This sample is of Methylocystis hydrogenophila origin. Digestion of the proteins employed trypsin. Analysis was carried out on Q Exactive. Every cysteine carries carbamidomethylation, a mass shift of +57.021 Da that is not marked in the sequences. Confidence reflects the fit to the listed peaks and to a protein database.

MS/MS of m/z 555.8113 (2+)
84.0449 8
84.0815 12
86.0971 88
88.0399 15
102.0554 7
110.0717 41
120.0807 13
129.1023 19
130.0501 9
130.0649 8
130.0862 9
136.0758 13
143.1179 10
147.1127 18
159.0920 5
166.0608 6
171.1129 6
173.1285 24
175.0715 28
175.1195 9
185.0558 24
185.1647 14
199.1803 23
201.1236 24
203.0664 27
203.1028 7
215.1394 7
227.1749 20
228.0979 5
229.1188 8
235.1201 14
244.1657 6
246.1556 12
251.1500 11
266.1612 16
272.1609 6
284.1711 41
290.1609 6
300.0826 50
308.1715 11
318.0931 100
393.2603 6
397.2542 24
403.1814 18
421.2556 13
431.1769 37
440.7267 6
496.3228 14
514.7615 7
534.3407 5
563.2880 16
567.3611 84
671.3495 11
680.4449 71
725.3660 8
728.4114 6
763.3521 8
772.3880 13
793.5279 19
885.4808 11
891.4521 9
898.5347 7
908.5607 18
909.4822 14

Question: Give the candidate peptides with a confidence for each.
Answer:
1. DSDLIAVLHK (99%)

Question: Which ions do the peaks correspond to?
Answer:
318.09 → b3
86.10 → imm(L/I)
567.36 → y5
680.44 → y6
300.08 → b3-H2O
284.17 → y2
110.07 → imm(H)
431.18 → b4
175.07 → a2
203.07 → b2
185.06 → b2-H2O
397.25 → y3
201.12 → int(DL-CO)
199.18 → int(LI-CO)
227.17 → int(LI)
129.10 → y1-H2O
793.53 → y7
147.11 → y1
403.18 → a4
908.56 → y8
266.16 → y2-H2O
88.04 → a1
496.32 → y4
421.26 → int(AVLH)
84.08 → imm(K-NH3)
251.15 → int(LH)
143.12 → int(AV-CO)
130.09 → y1-NH3
229.12 → int(DL)
171.11 → int(AV)

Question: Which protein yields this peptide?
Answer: Cell division topological specificity factor (minE, A0ABX6EH56, Methylocystis rosea), residues 34 to 43.

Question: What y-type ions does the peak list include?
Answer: y1, y2, y3, y4, y5, y6, y7 and y8.

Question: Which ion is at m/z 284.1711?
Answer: m/z 284.1711 is y2: the last 2 residues (HK), charge 1+.

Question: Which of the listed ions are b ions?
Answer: b2, b3 and b4.